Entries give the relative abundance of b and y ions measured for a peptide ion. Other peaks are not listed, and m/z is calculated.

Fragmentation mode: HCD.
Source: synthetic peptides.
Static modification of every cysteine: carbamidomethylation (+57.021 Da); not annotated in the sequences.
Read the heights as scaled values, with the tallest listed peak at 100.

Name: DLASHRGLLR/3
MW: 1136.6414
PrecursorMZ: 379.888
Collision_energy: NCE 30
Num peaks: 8
175.119 9 y1
229.118 6 b2
307.708 2 y5²⁺
376.238 5 y6²⁺
419.754 26 y7²⁺
455.272 100 y8²⁺
458.309 5 y4
511.815 3 y9²⁺

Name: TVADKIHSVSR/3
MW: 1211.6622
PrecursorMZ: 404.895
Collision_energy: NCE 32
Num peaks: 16
175.119 14 y1
201.123 20 b2
262.151 5 y2
293.159 16 y5²⁺
349.701 4 y6²⁺
361.219 6 y3
413.748 21 y7²⁺
448.251 43 y4
471.262 13 y8²⁺
476.267 1 b9²⁺
506.780 59 y9²⁺
556.315 7 y10²⁺
585.310 100 y5
698.394 33 y6
826.489 4 y7
941.516 2 y8

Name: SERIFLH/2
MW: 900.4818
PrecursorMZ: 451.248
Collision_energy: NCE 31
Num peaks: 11
156.077 100 y1
217.082 2 b2
269.161 7 y2
317.171 1 b5²⁺
343.211 4 y5²⁺
373.183 11 b3
416.229 2 y3
486.267 8 b4
529.313 2 y4
633.336 38 b5
746.420 46 b6

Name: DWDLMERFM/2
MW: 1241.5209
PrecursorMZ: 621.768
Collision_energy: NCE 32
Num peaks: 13
150.058 3 y1
297.127 4 y2
302.114 36 b2
417.140 42 b3
453.228 14 y3
530.225 2 b4
564.254 2 y8²⁺
582.270 31 y4
713.311 65 y5
826.395 52 y6
941.422 100 y7
946.409 7 b7
1093.477 2 b8

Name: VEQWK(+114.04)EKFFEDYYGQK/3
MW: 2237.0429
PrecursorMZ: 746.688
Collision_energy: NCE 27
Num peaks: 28
147.113 11 y1
229.118 52 b2
275.171 3 y2
332.193 15 y3
357.177 29 b3
495.256 13 y4
521.769 5 b7²⁺
525.232 6 y8²⁺
543.256 8 b4
595.304 8 b8²⁺
658.320 20 y5
662.814 10 y10²⁺
668.838 3 b9²⁺
727.335 18 y11²⁺
733.359 4 b10²⁺
773.346 30 y6
785.394 9 b5
848.404 47 y12²⁺
872.404 3 b12²⁺
902.389 36 y7
914.437 8 b6
941.444 100 y13²⁺
1005.473 93 y14²⁺
1042.532 6 b7
1049.457 42 y8
1069.995 56 y15²⁺
1196.526 29 y9
1324.621 4 y10

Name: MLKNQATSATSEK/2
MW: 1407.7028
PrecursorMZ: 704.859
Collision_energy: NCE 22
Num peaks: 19
147.113 4 y1
245.132 8 b2
363.187 9 y3
373.227 16 b3
464.235 4 y4
487.270 11 b4
582.796 100 y11²⁺
615.328 10 b5
622.304 13 y6
639.338 12 y12²⁺
686.365 16 b6
723.352 18 y7
787.413 8 b7
794.389 25 y8
922.448 12 y9
1036.491 67 y10
1046.530 3 b10
1164.585 5 y11
1262.604 4 b12

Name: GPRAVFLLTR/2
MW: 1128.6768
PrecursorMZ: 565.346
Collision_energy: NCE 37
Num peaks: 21
155.081 17 b2
175.119 100 y1
276.167 11 y2
311.183 21 b3
314.682 4 b6²⁺
371.224 4 b7²⁺
382.220 5 b4
389.251 12 y3
427.766 3 b8²⁺
478.290 3 b9²⁺
481.288 10 b5
488.309 8 y8²⁺
502.335 17 y4
536.835 9 y9²⁺
628.357 38 b6
649.403 57 y5
741.441 65 b7
748.472 46 y6
819.509 78 y7
854.525 41 b8
955.572 11 b9

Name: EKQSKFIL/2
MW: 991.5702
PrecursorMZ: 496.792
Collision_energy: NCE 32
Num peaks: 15
132.102 100 y1
245.186 65 y2
258.145 27 b2
374.703 22 b6²⁺
386.203 37 b3
392.254 10 y3
431.245 27 b7²⁺
432.271 47 y7²⁺
473.235 29 b4
520.349 29 y4
601.330 20 b5
607.381 55 y5
735.440 63 y6
748.399 57 b6
861.483 27 b7

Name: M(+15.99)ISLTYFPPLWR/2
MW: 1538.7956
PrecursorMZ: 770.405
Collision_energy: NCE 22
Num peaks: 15
175.119 3 y1
261.127 46 b2
348.159 17 b3
361.198 8 y2
461.243 9 b4
562.291 22 b5
571.335 8 y4
668.388 100 y5
725.354 14 b6
815.456 50 y6
872.422 28 b7
978.520 44 y7
1079.567 47 y8
1192.651 16 y9
1279.683 42 y10

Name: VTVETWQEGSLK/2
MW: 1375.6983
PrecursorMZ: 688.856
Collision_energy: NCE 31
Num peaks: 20
147.113 38 y1
201.123 100 b2
260.197 13 y2
300.192 18 b3
347.229 7 y3
404.250 29 y4
424.219 3 y7²⁺
429.234 9 b4
474.743 5 y8²⁺
530.282 4 b5
533.293 29 y5
539.264 3 y9²⁺
588.798 3 y10²⁺
661.352 38 y6
847.431 49 y7
948.479 78 y8
1077.521 74 y9
1176.589 49 y10
1230.600 6 b11
1277.637 13 y11